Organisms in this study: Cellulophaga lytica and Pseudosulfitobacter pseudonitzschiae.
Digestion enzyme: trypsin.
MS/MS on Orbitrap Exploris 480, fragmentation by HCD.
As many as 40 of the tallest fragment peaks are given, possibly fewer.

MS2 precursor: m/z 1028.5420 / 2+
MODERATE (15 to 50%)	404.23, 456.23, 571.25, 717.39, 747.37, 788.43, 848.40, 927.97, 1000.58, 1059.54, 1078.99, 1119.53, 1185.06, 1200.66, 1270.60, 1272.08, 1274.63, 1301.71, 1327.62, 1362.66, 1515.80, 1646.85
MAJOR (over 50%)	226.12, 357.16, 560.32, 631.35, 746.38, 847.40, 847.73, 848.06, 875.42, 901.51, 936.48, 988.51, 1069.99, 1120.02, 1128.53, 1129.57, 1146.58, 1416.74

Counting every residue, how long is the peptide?
Residues: 19.

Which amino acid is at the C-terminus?
The residue is arginine (R).

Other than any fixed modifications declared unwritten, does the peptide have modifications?
No, none.

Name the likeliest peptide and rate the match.
  AIPQMVDTAEVLANLDLSR: 0.99

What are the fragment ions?
int PQM: 357.16
int PQMV: 456.23
int PQMVD: 571.25
y6: 717.39
y7: 788.43
y8: 901.51
y17-NH3++: 927.97
y17++: 936.48
y9: 1000.58
y11: 1200.66
y12: 1301.71
y13: 1416.74
y14: 1515.80
y15: 1646.85

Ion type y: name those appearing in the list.
y6, y7, y8, y9, y11, y12, y13, y14, y15 and y17.

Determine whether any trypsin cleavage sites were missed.
No.

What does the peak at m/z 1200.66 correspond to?
The peak at m/z 1200.66 is y11: the last 11 residues (AEVLANLDLSR), charge 1+.

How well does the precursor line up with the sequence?
The error is +1.2 ppm relative to the theoretical m/z of 1028.5408.